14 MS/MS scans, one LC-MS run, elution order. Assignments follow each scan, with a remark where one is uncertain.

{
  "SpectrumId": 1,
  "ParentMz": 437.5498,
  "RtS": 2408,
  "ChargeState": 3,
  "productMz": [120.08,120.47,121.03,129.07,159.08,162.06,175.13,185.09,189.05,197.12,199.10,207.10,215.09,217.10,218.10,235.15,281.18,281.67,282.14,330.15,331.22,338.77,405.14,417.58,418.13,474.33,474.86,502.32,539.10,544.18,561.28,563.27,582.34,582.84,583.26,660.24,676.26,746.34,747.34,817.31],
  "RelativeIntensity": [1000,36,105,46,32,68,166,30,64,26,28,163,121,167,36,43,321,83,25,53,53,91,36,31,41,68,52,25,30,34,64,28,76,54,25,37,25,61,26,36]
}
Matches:
#1 FSEIASN[Deamidated]TERR	0.99
Chemical formula: C54H87N17O21
What each peak is: y1 at 175.13 | y4 at 561.28 | y4^2 at 281.18 | y5 at 676.26 | y5^2 at 338.77 | y8^2 at 474.33 | y10^2 at 582.34 | b2 at 235.15 | b2-H2O at 217.10 | a2 at 207.10 | Imm-F at 120.08

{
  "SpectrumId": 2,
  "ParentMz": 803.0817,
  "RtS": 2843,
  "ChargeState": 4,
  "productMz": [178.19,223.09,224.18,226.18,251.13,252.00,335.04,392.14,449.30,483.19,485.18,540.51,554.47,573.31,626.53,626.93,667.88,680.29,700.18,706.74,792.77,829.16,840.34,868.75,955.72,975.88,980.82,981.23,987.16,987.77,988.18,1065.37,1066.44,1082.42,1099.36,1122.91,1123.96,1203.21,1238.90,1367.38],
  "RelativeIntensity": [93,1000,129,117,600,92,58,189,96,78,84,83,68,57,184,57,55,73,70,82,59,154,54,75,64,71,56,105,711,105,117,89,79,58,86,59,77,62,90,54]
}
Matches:
#1 HIPQEKAC[Carbamidomethyl]N[Deamidated]GVNDC[Carbamidomethyl]GDQSDELC[Carbamidomethyl]C[Carbamidomethyl]KGC[Carbamidomethyl]R with an M+1 precursor	0.80
#2 HIPQEKAC[Carbamidomethyl]NGVN[Deamidated]DC[Carbamidomethyl]GDQSDELC[Carbamidomethyl]C[Carbamidomethyl]KGC[Carbamidomethyl]R with an M+1 precursor	0.05
What each peak is (top candidate): y2 at 335.04 | y3 at 392.14 | y5 at 680.29 | y6 at 840.34 | y8 at 1082.42 | y11^2 at 706.74 | y13^2 at 792.77 | y16^2 at 987.77 | y19^2 at 1122.91 | y20^2 at 1203.21 | y21^2 at 1238.90 | y22^3 at 868.75 | y23^2 at 1367.38 | b2 at 251.13 | b9^2 at 540.51 | a2 at 223.09 | y18^2 or y8-NH3 at 1065.37

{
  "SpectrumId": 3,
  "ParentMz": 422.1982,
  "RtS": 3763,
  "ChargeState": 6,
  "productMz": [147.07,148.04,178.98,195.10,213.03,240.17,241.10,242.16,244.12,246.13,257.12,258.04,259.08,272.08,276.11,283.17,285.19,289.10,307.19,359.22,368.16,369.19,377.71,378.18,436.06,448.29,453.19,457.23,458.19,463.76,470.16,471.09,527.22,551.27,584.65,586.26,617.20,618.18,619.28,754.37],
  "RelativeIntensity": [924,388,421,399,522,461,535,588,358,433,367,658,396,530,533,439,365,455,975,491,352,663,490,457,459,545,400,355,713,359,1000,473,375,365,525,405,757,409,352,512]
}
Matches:
#1 IQEQFKN[Deamidated]GMM[Oxidation]HGDKIHFYC[Carbamidomethyl]K	0.40
What each peak is: y1 at 147.07 | y2 at 307.19 | y3 at 470.16 | y4 at 617.20 | y5 at 754.37 | b2 at 242.16 | y2-H2O at 289.10 | y4 isotope at 618.18

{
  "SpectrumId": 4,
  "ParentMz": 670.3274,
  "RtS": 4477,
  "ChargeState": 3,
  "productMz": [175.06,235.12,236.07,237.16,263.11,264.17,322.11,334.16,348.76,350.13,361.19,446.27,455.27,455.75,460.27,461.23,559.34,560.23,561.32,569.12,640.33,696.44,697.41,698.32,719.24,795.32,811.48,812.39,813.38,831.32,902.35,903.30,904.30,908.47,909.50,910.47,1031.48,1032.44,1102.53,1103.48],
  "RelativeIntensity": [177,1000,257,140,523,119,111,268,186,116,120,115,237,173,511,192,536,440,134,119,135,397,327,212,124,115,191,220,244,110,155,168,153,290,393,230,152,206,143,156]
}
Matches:
#1 DFASC[Carbamidomethyl]HLAQAPN[Deamidated]HVVVSR	0.90
Chemical formula: C86H133N27O27S
What each peak is: y1 at 175.06 | y3 at 361.19 | y4 at 460.27 | y5 at 559.34 | y6 at 696.44 | y6^2 at 348.76 | y7 at 811.48 | y8 at 908.47 | y14^2 at 795.32 | b2 at 263.11 | b3 at 334.16 | b7 at 831.32 | b8 at 902.35 | b7-H2O at 813.38 | a2 at 235.12 | y4 isotope at 461.23

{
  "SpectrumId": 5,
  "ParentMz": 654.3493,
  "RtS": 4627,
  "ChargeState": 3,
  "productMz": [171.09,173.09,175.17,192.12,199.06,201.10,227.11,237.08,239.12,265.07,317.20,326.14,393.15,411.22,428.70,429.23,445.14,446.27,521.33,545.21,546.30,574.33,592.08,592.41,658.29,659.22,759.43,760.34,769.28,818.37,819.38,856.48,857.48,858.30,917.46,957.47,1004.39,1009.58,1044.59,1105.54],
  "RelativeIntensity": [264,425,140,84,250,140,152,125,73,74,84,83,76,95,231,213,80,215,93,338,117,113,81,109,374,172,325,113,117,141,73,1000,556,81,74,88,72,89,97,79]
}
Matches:
#1 YTQKAPQ[Deamidated]VSTPTLVEAAR	0.95
Chemical formula: C86H141N23O29
What each peak is: y1 at 175.17 | y3 at 317.20 | y4 at 446.27 | y5 at 545.21 | y6 at 658.29 | y7 at 759.43 | y8 at 856.48 | y8^2 at 428.70 | y9 at 957.47 | y10 at 1044.59 | b2 at 265.07 | b3 at 393.15 | b4 at 521.33 | b5 at 592.41 | b7 at 818.37 | b8 at 917.46 | b9 at 1004.39 | b10 at 1105.54 | b5-H2O at 574.33 | a2 at 237.08 | y5 isotope at 546.30 | y6 isotope at 659.22 | y7 isotope at 760.34 | b7 isotope at 819.38 | y8 isotope at 857.48

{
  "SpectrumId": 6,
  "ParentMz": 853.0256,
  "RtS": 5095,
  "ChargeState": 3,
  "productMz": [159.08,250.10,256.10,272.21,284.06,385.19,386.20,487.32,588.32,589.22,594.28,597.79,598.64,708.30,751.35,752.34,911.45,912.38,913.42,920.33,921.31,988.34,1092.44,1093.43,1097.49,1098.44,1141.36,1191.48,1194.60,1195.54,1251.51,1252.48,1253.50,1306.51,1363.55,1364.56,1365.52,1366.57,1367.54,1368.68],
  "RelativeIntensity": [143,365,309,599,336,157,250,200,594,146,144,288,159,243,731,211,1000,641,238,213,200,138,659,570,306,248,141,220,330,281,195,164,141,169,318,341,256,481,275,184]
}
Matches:
#1 NYC[Carbamidomethyl]RNPDGDVN[Deamidated]GPWC[Carbamidomethyl]YTTNPR	0.98
Chemical formula: C107H153N33O37S2
What each peak is: y2 at 272.21 | y3 at 386.20 | y4 at 487.32 | y5 at 588.32 | y6 at 751.35 | y7 at 911.45 | y8 at 1097.49 | y9 at 1194.60 | y9^2 at 597.79 | y10 at 1251.51 | y11 at 1366.57 | b4 at 594.28 | b5 at 708.30 | b7 at 920.33 | b9 at 1092.44 | b10 at 1191.48 | b11 at 1306.51 | b12 at 1363.55 | a2 at 250.10 | Imm-W at 159.08 | y5 isotope at 589.22 | y6 isotope at 752.34 | y7 isotope at 912.38 | b9 isotope at 1093.43 | y8 isotope at 1098.44 | y9 isotope at 1195.54 | y10 isotope at 1252.48 | b12 isotope at 1364.56 | y11 isotope at 1367.54

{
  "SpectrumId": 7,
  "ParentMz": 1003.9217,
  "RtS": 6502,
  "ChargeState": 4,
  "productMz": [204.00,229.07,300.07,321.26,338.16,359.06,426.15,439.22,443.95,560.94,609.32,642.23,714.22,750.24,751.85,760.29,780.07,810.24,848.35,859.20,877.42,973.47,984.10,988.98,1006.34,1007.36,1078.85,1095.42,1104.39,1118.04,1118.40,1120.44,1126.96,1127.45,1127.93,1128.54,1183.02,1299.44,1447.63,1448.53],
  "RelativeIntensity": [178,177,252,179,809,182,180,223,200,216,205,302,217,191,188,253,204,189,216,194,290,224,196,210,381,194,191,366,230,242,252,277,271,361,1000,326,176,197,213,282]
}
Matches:
#1 C[Carbamidomethyl]SETGGSVVELPTVSQEPSGPSDSETDC[Carbamidomethyl]M[Oxidation]YGN[Deamidated]GKDYR	0.75
What each peak is: y2 at 338.16 | y7 at 810.24 | y8 at 973.47 | y9 at 1120.44 | y9^2 at 560.94 | y19^2 at 1078.85 | y20^2 at 1126.96 | y20^3 at 751.85 | b9 at 877.42 | b9^2 at 439.22 | b10 at 1006.34 | y2-NH3 at 321.26 | y20-H2O^2 at 1118.04 | b3-H2O at 359.06 | b8-H2O at 760.29 | b9-H2O at 859.20 | a8 at 750.24 | y23^2 or b13-H2O at 1299.44 | b10 isotope at 1007.36

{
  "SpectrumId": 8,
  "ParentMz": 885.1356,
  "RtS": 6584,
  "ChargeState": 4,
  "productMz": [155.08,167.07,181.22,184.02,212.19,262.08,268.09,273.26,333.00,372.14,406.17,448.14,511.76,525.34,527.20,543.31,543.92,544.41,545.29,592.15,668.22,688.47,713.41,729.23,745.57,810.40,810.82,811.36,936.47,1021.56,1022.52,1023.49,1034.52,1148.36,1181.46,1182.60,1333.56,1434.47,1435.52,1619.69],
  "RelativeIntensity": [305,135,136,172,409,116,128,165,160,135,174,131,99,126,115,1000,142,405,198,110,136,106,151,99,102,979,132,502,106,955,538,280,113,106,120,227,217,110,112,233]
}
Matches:
#1 TC[Carbamidomethyl]QEN[Deamidated]GRWDGQTAIC[Carbamidomethyl]DDGAGYC[Carbamidomethyl]PNPGIPIGTR	0.80
What each peak is: y3^2 at 167.07 | y5 at 543.31 | y7 at 713.41 | y8 at 810.40 | y10 at 1021.56 | y10^2 at 511.76 | y11 at 1181.46 | b2 at 262.08 | b9 at 1148.36 | b11 at 1333.56 | b12 at 1434.47 | y5-H2O at 525.34 | b3-H2O at 372.14 | y10 isotope at 1022.52 | b12 isotope at 1435.52

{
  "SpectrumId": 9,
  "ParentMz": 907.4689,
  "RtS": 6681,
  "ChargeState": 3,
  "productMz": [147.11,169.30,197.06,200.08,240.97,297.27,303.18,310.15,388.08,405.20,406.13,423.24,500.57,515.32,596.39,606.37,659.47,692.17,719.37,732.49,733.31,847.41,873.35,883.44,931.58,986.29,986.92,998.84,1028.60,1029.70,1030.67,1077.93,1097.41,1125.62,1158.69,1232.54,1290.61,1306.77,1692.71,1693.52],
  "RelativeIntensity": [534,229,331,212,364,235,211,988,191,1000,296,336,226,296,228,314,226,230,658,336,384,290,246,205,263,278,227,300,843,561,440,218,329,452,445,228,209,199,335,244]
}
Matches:
#1 C[Carbamidomethyl]PFPPRPENGYVN[Deamidated]YPAKPVLLYK	0.25
#2 C[Carbamidomethyl]PFPPRPEN[Deamidated]GYVNYPAKPVLLYK	0.10
What each peak is (top candidate): y1 at 147.11 | y2 at 310.15 | y3 at 423.24 | y6 at 732.49 | y8 at 931.58 | y9 at 1028.60 | y9^2 at 515.32 | y10^2 at 596.39 | y11 at 1306.77 | y20^2 at 1158.69 | y21^2 at 1232.54 | b14 at 1692.71 | b3-NH3 at 388.08 | b3 or y3-H2O at 405.20 | b17-H2O^2 or b17-NH3^2 at 986.29 | y9 isotope at 1029.70 | b14 isotope at 1693.52

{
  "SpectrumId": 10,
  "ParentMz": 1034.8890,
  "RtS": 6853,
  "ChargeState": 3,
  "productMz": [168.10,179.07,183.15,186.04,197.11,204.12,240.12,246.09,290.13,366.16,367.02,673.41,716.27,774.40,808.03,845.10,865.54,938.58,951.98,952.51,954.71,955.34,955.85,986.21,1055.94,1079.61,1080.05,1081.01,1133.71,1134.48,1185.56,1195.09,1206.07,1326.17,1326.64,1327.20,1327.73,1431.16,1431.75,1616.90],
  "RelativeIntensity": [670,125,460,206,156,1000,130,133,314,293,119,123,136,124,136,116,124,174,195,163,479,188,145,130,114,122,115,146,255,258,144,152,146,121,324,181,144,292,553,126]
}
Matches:
#1 KIPITYNN[Deamidated]GILFIHTDKPVYTPDQSVK	0.70
#2 KIPITYN[Deamidated]NGILFIHTDKPVYTPDQSVK	0.05
What each peak is (top candidate): y2 at 246.09 | y6 at 673.41 | y7 at 774.40 | y10 at 1133.71 | y14^2 at 808.03 | y19^2 at 1079.61 | y23^2 at 1326.64 | y25^2 at 1431.16 | y25^3 at 954.71 | b6 at 716.27 | y21-NH3^2 or y21-H2O^2 at 1185.56

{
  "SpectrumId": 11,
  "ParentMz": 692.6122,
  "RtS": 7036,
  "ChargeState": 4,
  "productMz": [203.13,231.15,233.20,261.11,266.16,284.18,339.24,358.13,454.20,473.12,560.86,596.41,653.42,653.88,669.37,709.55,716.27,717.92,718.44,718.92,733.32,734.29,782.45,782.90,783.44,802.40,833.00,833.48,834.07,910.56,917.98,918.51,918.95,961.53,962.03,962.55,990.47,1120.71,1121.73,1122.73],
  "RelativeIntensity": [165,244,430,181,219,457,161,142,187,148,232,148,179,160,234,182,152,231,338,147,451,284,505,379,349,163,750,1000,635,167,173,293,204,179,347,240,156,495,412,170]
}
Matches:
#1 IFNN[Deamidated]GADLSGITEENAPLKLSQAVHK	0.80
#2 IFN[Deamidated]NGADLSGITEENAPLKLSQAVHK	0.15
What each peak is (top candidate): y2 at 284.18 | y4 at 454.20 | y6 at 669.37 | y7 at 782.45 | y8 at 910.56 | y10 at 1120.71 | y10^2 at 560.86 | y11^2 at 596.41 | y12^2 at 653.42 | y13^2 at 717.92 | y14^2 at 782.90 | y15^2 at 833.00 | y17^2 at 917.98 | y18^2 at 961.53 | b2 at 261.11 | b7 at 733.32 | b10 at 990.47 | y2-H2O at 266.16 | b7-NH3 at 716.27 | a2 at 233.20 | b4-NH3 or y13-H2O^3 at 473.12 | y10 isotope at 1121.73

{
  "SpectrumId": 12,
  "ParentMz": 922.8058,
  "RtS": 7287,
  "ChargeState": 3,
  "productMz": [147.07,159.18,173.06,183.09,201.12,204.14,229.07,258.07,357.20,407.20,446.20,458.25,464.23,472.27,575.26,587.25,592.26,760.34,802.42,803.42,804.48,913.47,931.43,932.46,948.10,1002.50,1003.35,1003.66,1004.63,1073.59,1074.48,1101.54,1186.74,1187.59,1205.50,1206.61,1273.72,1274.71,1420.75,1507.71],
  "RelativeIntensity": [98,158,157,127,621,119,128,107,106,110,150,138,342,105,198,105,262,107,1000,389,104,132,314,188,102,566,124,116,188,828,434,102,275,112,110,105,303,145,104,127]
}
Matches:
#1 DIKTEN[Deamidated]GLKQMSFSLAAEPIQGPYK	0.85
Chemical formula: C123H196N30O40S
What each peak is: y1 at 147.07 | y3 at 407.20 | y3^2 at 204.14 | y4 at 464.23 | y5 at 592.26 | y7 at 802.42 | y8 at 931.43 | y9 at 1002.50 | y10 at 1073.59 | y11 at 1186.74 | y12 at 1273.72 | y13 at 1420.75 | y14 at 1507.71 | y17^2 at 948.10 | y18^2 at 1004.63 | y22^2 at 1205.50 | b2 at 229.07 | b3 at 357.20 | b4 at 458.25 | b5 at 587.25 | y4-H2O at 446.20 | y5-NH3 at 575.26 | y8-H2O at 913.47 | a2 at 201.12 | y7 isotope at 803.42 | y8 isotope at 932.46 | y9 isotope at 1003.35 | y10 isotope at 1074.48 | y11 isotope at 1187.59 | y12 isotope at 1274.71

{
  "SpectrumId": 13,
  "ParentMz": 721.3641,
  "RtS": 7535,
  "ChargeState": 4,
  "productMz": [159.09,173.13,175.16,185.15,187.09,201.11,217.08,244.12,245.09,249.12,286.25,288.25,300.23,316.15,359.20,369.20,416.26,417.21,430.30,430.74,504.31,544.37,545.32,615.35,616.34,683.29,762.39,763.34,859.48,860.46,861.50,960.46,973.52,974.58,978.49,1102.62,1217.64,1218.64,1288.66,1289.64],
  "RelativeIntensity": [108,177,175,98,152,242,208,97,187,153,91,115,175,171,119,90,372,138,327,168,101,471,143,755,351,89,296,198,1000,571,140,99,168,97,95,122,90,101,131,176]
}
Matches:
#1 LYKVSN[Deamidated]GAGSMSVSLVADENPFAQGALR	0.85
Chemical formula: C125H200N34O42S
What each peak is: y1 at 175.16 | y2 at 288.25 | y3 at 359.20 | y4 at 416.26 | y5 at 544.37 | y6 at 615.35 | y7 at 762.39 | y8 at 859.48 | y8^2 at 430.30 | y9 at 973.52 | y10 at 1102.62 | y11 at 1217.64 | y12 at 1288.66 | b4 at 504.31 | b10 at 978.49 | b10-H2O at 960.46 | a2 at 249.12 | b14-NH3^2 or b14-H2O^2 at 683.29 | y4 isotope at 417.21 | y5 isotope at 545.32 | y6 isotope at 616.34 | y8 isotope at 860.46 | y9 isotope at 974.58

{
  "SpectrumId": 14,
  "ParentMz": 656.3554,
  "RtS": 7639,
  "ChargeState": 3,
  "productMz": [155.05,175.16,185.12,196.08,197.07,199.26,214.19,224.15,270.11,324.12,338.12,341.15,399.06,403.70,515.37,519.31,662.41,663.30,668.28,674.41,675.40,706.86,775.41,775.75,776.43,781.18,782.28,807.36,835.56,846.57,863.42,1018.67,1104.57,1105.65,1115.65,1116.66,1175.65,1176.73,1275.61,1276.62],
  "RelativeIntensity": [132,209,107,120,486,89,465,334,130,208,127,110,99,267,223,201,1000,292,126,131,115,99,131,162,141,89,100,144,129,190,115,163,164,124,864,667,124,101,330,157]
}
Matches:
#1 QLVLTHC[Carbamidomethyl]PGN[Deamidated]ALFNLLR	0.95
Chemical formula: C88H143N25O24S
What each peak is: y1 at 175.16 | y4 at 515.37 | y5 at 662.41 | y7 at 846.57 | y9 at 1018.67 | y10 at 1115.65 | y11 at 1275.61 | y12^2 at 706.86 | y15^2 at 863.42 | b3 at 341.15 | b2-H2O at 224.15 | b6-H2O at 674.41 | b10-NH3 at 1104.57 | a2 at 214.19 | y5 isotope at 663.30 | b10-NH3 isotope at 1105.65 | y10 isotope at 1116.66 | y11 isotope at 1276.62

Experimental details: The sample under study is from Mus musculus. Digestion was done with trypsin. Fragment tolerance: 0.5 m/z.